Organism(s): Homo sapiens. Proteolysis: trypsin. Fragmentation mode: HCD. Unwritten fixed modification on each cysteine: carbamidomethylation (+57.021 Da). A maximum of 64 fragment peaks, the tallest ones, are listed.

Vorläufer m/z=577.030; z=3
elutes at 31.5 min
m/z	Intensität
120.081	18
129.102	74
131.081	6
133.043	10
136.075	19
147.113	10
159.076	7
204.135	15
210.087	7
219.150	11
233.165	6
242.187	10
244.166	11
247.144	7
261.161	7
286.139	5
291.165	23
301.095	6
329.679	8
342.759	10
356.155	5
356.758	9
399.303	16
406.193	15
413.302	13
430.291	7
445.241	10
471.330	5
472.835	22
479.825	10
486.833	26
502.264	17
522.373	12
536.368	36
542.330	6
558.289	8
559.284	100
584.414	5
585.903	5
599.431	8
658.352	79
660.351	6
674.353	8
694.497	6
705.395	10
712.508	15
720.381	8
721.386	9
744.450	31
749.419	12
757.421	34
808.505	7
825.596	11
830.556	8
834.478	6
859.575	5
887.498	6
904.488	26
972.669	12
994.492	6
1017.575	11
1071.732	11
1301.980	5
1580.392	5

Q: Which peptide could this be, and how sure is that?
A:
#1 LKKTKIIFVVGGPGSGK [99%]

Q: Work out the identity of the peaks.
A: 147.113 (y1), 204.135 (y2), 291.165 (y3), 445.241 (y5), 502.264 (y6), 559.284 (y7), 658.352 (y8), 329.679 (y8(2+)), 757.421 (y9), 904.488 (y10), 1017.575 (y11), 744.450 (y15(2+)), 808.505 (y16(2+)), 242.187 (b2), 471.330 (b4), 599.431 (b5), 712.508 (b6), 356.758 (b6(2+)), 825.596 (b7), 413.302 (b7(2+)), 972.669 (b8), 486.833 (b8(2+)), 1071.732 (b9), 536.368 (b9(2+)), 585.903 (b10(2+)), 129.102 (y1-H2O), 694.497 (b6-H2O), 219.150 (int. FV-CO), 233.165 (int. IF-CO), 247.144 (int. FV), 261.161 (int. IF), 120.081 (immonium F)

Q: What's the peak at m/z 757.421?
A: The identity of the m/z 757.421 peak is y9: the last 9 residues (VVGGPGSGK), charge 1+.

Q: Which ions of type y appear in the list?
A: y1, y2, y3, y5, y6, y7, y8, y9, y10, y11, y15 and y16.